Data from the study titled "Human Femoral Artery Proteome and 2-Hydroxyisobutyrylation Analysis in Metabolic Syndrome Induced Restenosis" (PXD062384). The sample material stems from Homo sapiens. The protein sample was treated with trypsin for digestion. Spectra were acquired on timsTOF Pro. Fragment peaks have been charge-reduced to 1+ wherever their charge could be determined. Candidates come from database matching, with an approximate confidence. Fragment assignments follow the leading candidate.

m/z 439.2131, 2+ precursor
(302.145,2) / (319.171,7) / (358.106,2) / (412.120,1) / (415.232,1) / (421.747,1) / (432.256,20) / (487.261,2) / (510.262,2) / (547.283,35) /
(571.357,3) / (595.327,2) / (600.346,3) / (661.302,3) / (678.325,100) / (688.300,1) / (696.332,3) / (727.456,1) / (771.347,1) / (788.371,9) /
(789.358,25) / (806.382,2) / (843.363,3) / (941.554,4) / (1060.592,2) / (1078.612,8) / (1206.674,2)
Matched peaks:
- y3, 319.171
- y4, 432.256
- y5, 547.283
- y6, 678.325
- y7, 806.382
- y3-17, 302.145
- y4-17, 415.232
- y6-17, 661.302
- y7-18, 788.371
- y7-17, 789.358
Possible sequences:
1. AQMDLSGR (0.99)
Explained intensity: 83%
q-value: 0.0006
Protein: Coagulation factor XIII A chain (F13A1, P00488)
Position in protein: 246-253
Protein's organism: Homo sapiens
Precursor neutral mass: 876.412 Da